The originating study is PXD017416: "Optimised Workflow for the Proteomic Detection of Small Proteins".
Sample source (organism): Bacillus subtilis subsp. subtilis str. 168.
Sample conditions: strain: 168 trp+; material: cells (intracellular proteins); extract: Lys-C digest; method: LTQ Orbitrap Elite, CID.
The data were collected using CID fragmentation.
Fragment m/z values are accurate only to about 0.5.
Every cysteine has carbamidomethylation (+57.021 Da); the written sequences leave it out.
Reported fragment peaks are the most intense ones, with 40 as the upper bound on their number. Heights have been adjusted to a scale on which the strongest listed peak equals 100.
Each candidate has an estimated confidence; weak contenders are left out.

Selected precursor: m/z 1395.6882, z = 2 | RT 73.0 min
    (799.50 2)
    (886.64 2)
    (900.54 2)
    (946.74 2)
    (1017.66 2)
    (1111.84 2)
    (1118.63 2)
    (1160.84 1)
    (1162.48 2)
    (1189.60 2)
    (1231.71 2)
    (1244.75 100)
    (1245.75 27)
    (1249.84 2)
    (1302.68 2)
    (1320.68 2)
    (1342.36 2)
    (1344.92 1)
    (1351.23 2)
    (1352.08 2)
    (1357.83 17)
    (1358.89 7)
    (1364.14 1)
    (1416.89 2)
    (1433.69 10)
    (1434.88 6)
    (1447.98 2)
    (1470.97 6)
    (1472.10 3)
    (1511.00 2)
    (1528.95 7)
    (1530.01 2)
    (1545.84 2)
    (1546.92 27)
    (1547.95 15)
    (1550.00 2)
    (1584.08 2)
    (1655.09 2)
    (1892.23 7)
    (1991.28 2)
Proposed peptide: AISDVDASDFDALLIPGGFSPDLLRAD (0.90)
Formula: C124H192N30O43; Monoisotopic mass: 2789.3760 Da; Mass error: -5.1 ppm; Cleavages seen: 4 of 26; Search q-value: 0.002; From protein: Putative cysteine protease YraA (yraA, O06006); Location: 56-82; Organism: Bacillus subtilis; Measured neutral mass: 2789.362 Da; Cleavage: one end was not made by the enzyme
Matched peaks:
y7	799.50
b12-H2O	1189.60
y12	1244.75
y12 isotope	1245.75
b13-H2O	1302.68
b13	1320.68
y13	1357.83
y13 isotope	1358.89
b14	1433.69
b14 isotope	1434.88
y14	1470.97
y14 isotope	1472.10
b15-H2O	1528.95
b15-H2O isotope	1530.01
b15	1546.92
b15 isotope	1547.95